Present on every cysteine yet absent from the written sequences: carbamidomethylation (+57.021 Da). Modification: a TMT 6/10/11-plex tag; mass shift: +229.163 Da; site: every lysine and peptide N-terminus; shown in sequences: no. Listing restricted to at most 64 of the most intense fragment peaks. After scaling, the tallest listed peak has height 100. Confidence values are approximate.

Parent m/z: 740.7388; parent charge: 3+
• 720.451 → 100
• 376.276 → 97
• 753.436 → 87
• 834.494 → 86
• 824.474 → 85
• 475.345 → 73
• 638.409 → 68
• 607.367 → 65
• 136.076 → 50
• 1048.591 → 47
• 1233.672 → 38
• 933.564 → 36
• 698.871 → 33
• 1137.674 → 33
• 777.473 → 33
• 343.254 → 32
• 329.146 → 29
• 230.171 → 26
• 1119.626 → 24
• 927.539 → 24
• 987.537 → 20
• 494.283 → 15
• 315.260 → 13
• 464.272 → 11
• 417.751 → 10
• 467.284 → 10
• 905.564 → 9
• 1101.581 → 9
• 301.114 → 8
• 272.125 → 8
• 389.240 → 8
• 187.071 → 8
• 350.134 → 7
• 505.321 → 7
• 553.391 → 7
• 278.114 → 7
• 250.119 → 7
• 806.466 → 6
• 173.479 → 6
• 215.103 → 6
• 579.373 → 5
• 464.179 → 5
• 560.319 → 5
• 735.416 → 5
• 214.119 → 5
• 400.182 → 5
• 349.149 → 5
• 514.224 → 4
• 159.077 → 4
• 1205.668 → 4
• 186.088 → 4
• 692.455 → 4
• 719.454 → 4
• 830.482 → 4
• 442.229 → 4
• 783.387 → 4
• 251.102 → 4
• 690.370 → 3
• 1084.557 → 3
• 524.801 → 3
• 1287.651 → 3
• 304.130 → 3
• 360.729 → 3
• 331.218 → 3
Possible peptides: {"TYLIGGVDANYADYVK": "secure, 99%"}
PTMs: only the fixed ones
Monoisotopic mass: 2219.1880 Da
Cleavages seen: 15 of 15
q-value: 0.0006
From protein: FAS1 domain-containing protein (CHLRE_09g393450v5, A0A2K3DDB9)
Order not shown by the fragments: none
Assigned peaks:
• 720.451 → 100 b4+
• 376.276 → 97 y1+
• 753.436 → 87 y4+
• 834.494 → 86 b6+
• 824.474 → 85 y5+
• 475.345 → 73 y2+
• 638.409 → 68 y3+
• 607.367 → 65 b3+
• 136.076 → 50 imm(Y)
• 1048.591 → 47 b8+
• 1233.672 → 38 b10+
• 933.564 → 36 b7+
• 698.871 → 33 ?
• 1137.674 → 33 ?
• 777.473 → 33 b5+
• 343.254 → 32 ?
• 329.146 → 29 int(GGVD)
• 230.171 → 26 tag ion
• 1119.626 → 24 b9+
• 927.539 → 24 ?
• 987.537 → 20 y6+
• 494.283 → 15 b2+
• 315.260 → 13 ?
• 464.272 → 11 ?
• 417.751 → 10 ?
• 467.284 → 10 ?
• 905.564 → 9 a7+
• 1101.581 → 9 y7+
• 301.114 → 8 int(DAN)
• 272.125 → 8 int(GVD)
• 389.240 → 8 ?
• 187.071 → 8 int(DA)
• 350.134 → 7 int(YAD)
• 505.321 → 7 ?
• 553.391 → 7 ?
• 278.114 → 7 int(NY)
• 250.119 → 7 int(NY-CO)
• 806.466 → 6 y5-H2O+
• 173.479 → 6 ?
• 215.103 → 6 int(VD)
• 579.373 → 5 a3+
• 464.179 → 5 int(DANY)
• 560.319 → 5 ?
• 735.416 → 5 ?
• 214.119 → 5 int(GGV)
• 400.182 → 5 int(VDAN)
• 349.149 → 5 int(ANY)
• 514.224 → 4 ?
• 159.077 → 4 int(DA-CO)
• 1205.668 → 4 a10+
• 186.088 → 4 int(AN)
• 692.455 → 4 a4+
• 719.454 → 4 ?
• 830.482 → 4 ?
• 442.229 → 4 ?
• 783.387 → 4 ?
• 251.102 → 4 ?
• 690.370 → 3 ?
• 1084.557 → 3 y7-NH3+
• 524.801 → 3 ?
• 1287.651 → 3 y9+
• 304.130 → 3 ?
• 360.729 → 3 ?
• 331.218 → 3 b1+

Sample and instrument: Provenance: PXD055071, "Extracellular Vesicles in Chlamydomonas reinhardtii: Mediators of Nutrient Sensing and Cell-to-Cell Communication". Sample species: Chlamydomonas reinhardtii. Sample details: material: extracellular vesicles from culture medium. The protein sample was treated with trypsin for digestion. These are HCD spectra acquired on Orbitrap Fusion.